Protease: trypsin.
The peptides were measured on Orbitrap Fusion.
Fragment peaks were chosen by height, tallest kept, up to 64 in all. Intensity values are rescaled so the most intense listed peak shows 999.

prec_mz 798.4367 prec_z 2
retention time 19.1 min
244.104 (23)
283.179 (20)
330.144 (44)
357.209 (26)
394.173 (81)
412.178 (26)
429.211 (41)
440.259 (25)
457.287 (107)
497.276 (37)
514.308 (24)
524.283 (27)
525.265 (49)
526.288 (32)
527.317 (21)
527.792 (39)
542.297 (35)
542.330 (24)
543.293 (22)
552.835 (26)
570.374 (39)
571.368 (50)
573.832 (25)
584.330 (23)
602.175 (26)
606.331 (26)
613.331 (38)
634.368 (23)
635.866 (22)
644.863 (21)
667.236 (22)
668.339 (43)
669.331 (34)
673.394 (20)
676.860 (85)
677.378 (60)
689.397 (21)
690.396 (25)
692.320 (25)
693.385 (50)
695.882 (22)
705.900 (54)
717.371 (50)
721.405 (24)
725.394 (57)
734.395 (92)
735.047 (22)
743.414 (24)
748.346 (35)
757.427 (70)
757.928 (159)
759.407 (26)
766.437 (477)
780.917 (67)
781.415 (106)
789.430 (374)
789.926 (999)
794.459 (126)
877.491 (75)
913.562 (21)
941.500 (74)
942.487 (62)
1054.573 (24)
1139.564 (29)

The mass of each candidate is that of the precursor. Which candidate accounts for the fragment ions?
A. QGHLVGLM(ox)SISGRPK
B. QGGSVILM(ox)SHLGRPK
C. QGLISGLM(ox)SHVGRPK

B - QGGSVILM(ox)SHLGRPK.

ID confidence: very high
Peak assignments:
mz,ion
457.287,y(4)
570.374,y(5) +L
794.459,y(7) +SH
941.500,y(8) +M(ox)
1054.573,y(9) +L
527.792,y(9)^2
584.330,y(10)^2 +I
677.378,y(12)^2 +SV
705.900,y(13)^2 +G
734.395,y(14)^2 +G
330.144,b(4)
429.211,b(5) +V
542.297,b(6) +I
676.860,b(13)^2
725.394,b(14)^2 +P
440.259,y(4)-17
690.396,y(6)-17
412.178,b(5)-17
524.283,b(6)-18
525.265,b(6)-17
668.339,b(13)-17^2
766.437,prec-64^2
789.430,prec-18^2
789.926,prec-17^2